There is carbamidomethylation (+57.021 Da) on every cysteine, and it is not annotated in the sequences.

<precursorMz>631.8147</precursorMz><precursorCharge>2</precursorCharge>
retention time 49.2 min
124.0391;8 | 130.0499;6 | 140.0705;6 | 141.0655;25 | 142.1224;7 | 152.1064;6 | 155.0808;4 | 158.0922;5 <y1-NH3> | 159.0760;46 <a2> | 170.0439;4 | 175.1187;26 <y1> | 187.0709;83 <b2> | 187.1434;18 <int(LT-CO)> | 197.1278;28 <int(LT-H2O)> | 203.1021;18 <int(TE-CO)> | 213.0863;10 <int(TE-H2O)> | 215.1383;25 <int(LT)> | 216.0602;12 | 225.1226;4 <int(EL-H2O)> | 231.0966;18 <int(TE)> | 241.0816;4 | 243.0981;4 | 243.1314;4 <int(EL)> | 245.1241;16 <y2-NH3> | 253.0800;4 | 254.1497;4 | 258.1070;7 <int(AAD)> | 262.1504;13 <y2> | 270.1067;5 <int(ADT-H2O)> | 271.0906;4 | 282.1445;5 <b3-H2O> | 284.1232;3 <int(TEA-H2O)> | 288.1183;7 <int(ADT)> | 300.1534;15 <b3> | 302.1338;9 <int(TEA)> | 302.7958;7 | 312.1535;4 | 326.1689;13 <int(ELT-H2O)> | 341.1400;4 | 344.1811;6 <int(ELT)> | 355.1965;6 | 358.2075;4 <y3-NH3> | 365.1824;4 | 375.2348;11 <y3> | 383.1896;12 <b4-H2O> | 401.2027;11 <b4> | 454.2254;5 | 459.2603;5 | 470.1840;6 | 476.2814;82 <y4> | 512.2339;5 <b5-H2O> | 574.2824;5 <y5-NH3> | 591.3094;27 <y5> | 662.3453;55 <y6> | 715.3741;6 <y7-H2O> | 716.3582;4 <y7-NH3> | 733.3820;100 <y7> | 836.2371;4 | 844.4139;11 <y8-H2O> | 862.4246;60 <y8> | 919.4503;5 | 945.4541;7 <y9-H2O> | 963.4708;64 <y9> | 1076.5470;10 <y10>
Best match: GELTEAADTLSR
Match probability: 0.99
Modifications: none; Formula: C51H87N15O22; Theoretical neutral mass: 1261.6150 Da; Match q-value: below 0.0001; Protein match: Phosphoheptose isomerase (gmhA, B4EUT1); Location: 8-19; Taxon: Proteus mirabilis

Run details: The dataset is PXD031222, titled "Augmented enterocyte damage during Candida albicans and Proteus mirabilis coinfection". Species listed for the study: Candida albicans and Proteus mirabilis HI4320. The sample: strain: HI4320; medium: KBM cell culture medium; treatment: none (unconditioned medium); time: 5 h. The digesting enzyme was trypsin. MS/MS acquired on Q Exactive HF.